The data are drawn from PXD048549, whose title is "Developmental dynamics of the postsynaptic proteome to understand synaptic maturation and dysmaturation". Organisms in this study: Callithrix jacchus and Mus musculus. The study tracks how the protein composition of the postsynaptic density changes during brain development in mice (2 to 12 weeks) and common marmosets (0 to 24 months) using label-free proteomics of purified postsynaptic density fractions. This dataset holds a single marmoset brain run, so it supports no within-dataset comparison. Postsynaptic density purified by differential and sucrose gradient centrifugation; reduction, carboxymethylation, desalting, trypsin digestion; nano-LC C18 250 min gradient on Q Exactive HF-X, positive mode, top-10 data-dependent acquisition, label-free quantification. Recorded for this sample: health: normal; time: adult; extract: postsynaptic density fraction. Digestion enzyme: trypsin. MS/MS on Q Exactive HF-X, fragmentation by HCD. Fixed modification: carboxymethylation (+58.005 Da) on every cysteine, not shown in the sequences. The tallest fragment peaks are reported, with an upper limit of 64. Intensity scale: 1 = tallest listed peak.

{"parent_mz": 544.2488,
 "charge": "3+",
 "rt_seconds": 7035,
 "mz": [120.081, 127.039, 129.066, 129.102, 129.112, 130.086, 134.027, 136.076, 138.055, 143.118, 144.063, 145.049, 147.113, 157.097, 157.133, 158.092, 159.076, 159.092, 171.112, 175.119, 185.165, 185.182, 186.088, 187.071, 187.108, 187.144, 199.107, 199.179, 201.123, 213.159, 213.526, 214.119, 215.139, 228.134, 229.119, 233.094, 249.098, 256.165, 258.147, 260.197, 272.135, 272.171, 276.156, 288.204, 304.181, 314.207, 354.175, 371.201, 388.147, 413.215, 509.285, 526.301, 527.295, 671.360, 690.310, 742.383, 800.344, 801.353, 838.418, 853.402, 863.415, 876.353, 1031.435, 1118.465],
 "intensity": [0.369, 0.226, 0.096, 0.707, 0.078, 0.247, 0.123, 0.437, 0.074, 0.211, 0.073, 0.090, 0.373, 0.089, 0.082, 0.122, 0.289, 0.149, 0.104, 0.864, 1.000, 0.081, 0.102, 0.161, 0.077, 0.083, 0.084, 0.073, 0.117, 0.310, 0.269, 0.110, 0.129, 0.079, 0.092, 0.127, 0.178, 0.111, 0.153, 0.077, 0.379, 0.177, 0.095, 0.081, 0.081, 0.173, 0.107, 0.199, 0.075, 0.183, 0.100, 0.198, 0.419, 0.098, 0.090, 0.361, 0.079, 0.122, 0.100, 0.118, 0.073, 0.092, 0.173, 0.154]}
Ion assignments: 129.102: y1-H2O; 130.086: y1-NH3; 147.113: y1; 185.165: a2; 213.159: b2; 258.147: y2-H2O; 276.156: y2; 388.147: int DANS; 413.215: y3; 526.301: y4; 742.383: y6; 853.402: y7-NH3; 1031.435: y8; 1118.465: y9
Proposed peptide: VLDANSCQSELHEK (confidence 99%)
Monoisotopic mass: 1629.7304 Da
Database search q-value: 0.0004
Protein's organism: Callithrix jacchus
Stretches of unproven order: V1-L2, D3-N5, C7-Q8, S9-E10